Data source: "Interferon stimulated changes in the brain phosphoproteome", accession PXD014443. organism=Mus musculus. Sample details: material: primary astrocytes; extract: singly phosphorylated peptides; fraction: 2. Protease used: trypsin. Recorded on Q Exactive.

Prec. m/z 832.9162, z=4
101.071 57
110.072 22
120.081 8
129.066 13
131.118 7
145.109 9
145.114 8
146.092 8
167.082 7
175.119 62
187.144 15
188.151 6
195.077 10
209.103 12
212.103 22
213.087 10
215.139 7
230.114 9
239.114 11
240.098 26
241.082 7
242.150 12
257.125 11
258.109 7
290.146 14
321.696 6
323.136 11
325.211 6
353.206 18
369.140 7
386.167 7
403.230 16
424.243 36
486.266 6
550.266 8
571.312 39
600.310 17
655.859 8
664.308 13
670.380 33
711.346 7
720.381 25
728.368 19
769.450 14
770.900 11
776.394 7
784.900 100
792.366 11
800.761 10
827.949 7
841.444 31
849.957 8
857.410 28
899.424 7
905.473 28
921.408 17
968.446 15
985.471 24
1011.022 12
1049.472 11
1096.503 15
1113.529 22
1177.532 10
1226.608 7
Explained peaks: 175.12 is y1+ | 290.15 is y2+ | 403.23 is y3+ | 550.27 is y4+ | 664.31 is y5+ | 792.37 is y6+ | 921.41 is y7+ | 1049.47 is y8+ | 1177.53 is y9+ | 353.21 is b2+ | 424.24 is b3+ | 571.31 is b4+ | 670.38 is b5+ | 769.45 is b6+ | 655.86 is b10++ | 720.38 is b11++ | 784.90 is b12++ | 841.44 is b13++ | 905.47 is b14++ | 486.27 is y4-CH4SO+ | 600.31 is y5-CH4SO+ | 728.37 is y6-CH4SO+ | 857.41 is y7-CH4SO+ | 985.47 is y8-CH4SO+ | 1113.53 is y9-CH4SO+ | 1226.61 is y10-CH4SO+ | 776.39 is b12-NH3++ | 1011.02 is b16-H2O++ | 188.15 is a1+ | 325.21 is a2+ | 187.14 is internal TL-CO | 209.10 is internal HA | 212.10 is internal QT-H2O | 215.14 is internal TL | 230.11 is internal QT | 240.10 is internal QE-H2O | 242.15 is internal LQ | 257.13 is internal QQ | 258.11 is internal QE | 386.17 is internal QQE | 101.07 is imm Q | 110.07 is imm H | 120.08 is imm F | 145.11 is intact tag
Plausible peptides:
1) (+144.10)-AHAFVVQQREEELQQTLQQEQNM(+15.99)LDR [99%]
PTMs: an iTRAQ 4-plex tag on the N-terminus and oxidation on M23
Formula: C137[13C]3H226N43[15N]O48S
Theoretical neutral mass: 3327.6388 Da
Explained intensity: 82%
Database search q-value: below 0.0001
Protein's organism: Mus musculus
Neutral mass: 3327.636 Da